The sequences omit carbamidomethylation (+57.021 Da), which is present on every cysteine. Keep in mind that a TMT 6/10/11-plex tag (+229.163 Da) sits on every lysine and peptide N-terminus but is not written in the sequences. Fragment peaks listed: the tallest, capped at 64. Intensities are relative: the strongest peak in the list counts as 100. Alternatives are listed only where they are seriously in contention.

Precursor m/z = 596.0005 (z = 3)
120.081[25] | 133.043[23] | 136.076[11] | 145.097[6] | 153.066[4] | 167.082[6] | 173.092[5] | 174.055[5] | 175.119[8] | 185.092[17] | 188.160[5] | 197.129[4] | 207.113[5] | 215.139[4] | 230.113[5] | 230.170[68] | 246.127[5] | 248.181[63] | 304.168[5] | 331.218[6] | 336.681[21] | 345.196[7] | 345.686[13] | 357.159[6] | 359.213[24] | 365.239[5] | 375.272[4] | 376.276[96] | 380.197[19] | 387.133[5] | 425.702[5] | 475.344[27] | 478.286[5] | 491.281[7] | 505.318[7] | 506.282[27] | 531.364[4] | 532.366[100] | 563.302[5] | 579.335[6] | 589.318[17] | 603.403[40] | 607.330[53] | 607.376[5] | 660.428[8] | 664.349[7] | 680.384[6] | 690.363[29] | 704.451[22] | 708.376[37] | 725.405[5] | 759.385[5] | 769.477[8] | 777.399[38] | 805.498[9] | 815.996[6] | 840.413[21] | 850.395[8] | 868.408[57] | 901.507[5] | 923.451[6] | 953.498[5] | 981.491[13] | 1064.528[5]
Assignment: EFTTCLTTAGVK (99%)
Molecular formula: C73[13C]8H134N16[15N]2O24S | Monoisotopic mass: 1784.9748 Da | Bond coverage: 11 of 11 | Protein match: Protein FAM114A2 (FAM114A2, Q9NRY5) | Protein's organism: Homo sapiens | Observed mass: 1784.980 Da
Fragment matches: 120.081 = F immonium | 133.043 = C(cam) immonium | 145.097 = TA-CO internal | 173.092 = TA internal | 197.129 = LT-H2O internal | 215.139 = LT internal | 230.113 = TAG internal | 230.170 = tag ion | 331.218 = a1 | 359.213 = b1 | 376.276 = y1 | 475.344 = y2 | 478.286 = a2 | 506.282 = b2 | 532.366 = y3 | 579.335 = a3 | 589.318 = b3-H2O | 603.403 = y4 | 607.330 = b3 | 680.384 = a4 | 690.363 = b4-H2O | 704.451 = y5 | 708.376 = b4 | 805.498 = y6 | 840.413 = a5 | 850.395 = b5-H2O | 868.408 = b5 | 953.498 = a6 | 981.491 = b6 | 1064.528 = b7-H2O

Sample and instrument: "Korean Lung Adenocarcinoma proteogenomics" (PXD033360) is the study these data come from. Sample species: Homo sapiens. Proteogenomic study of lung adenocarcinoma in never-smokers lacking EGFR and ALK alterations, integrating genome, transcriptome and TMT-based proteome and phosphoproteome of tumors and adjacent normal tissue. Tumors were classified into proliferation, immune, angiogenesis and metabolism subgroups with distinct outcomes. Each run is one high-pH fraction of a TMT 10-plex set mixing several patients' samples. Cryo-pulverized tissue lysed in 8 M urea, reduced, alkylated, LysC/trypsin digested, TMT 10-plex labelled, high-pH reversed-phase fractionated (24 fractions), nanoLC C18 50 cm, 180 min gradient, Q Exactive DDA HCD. Proteolysis: trypsin. Instrument and fragmentation method: Q Exactive, HCD.